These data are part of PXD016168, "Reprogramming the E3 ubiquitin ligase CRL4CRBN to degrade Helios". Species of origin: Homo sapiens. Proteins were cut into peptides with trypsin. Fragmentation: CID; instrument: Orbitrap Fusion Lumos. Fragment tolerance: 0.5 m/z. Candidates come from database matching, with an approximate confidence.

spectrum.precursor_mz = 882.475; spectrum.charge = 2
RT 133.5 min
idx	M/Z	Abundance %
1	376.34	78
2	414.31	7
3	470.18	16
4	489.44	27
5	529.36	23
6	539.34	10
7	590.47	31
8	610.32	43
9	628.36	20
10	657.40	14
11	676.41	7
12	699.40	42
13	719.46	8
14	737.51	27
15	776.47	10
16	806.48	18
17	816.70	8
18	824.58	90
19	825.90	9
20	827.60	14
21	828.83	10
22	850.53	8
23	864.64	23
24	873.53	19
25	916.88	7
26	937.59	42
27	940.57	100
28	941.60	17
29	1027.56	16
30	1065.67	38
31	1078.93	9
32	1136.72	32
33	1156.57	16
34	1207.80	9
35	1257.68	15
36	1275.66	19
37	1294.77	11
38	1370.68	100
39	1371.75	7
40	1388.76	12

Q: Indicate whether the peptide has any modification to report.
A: Yes. Mods: acetylation on the N-terminus, oxidation on M11 and a TMT 6/10/11-plex tag on K14.

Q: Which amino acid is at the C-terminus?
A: Lysine, written K.

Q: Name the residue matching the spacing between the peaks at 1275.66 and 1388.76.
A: For a gap of 113.10, the match is leucine or isoleucine (L/I), with residue mass 113.08.

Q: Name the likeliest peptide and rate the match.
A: (+42.01)-AVQESAAQLSM(+15.99)TLK(+229.16) (99%)

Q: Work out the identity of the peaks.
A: 940.57: b9, 1370.68: b13-H2O, 824.58: y5, 376.34: y1, 610.32: b6-H2O, 699.40: b7, 937.59: y6, 1065.67: y7, 1136.72: y8, 590.47: y3, 489.44: y2, 737.51: y4, 529.36: a5, 628.36: b6, 1275.66: b12, 873.53: precursor-H2O++, 806.48: y5-H2O, 941.60: b9 isotope, 1027.56: b10, 1156.57: b11-H2O, 470.18: b4, 1257.68: b12-H2O, 1388.76: b13, 1294.77: y10, 776.47: y12++, 539.34: b5-H2O, 825.90: y13++, 1207.80: y9, 719.46: y4-H2O

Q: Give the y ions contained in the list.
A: y1, y2, y3, y4, y5, y6, y7, y8, y9, y10, y12 and y13.

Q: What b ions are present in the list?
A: b4, b6, b7, b9, b10, b12 and b13.